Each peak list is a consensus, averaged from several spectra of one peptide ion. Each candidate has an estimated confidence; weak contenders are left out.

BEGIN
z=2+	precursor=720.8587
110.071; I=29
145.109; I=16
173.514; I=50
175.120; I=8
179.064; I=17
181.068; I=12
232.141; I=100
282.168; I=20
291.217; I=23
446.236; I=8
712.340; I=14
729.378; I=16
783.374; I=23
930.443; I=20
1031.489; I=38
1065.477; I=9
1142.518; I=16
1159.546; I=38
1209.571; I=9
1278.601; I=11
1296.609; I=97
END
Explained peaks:
- 175.120: y1 +R
- 232.141: y2 +G
- 446.236: y4 +VD
- 712.340: y6 +HE
- 783.374: y7 +A
- 930.443: y8 +F
- 1031.489: y9 +T
- 1159.546: y10 +Q
- 282.168: b1 +(+144.10)-H
- 729.378: b5
- 1209.571: b9
- 1142.518: y10-NH3
- 110.071: imm(H)
- 145.109: tag ion
Possible sequences:
1) (+144.10)-HQTFAHEVDGR [confident]
PTMs: an iTRAQ 4-plex tag on the N-terminus
Elemental formula: C59[13C]3H93N20[15N]O19
Theoretical neutral mass: 1439.7028 Da

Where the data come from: Sample organism: Plasmodium falciparum. For these spectra the fragmentation method was HCD.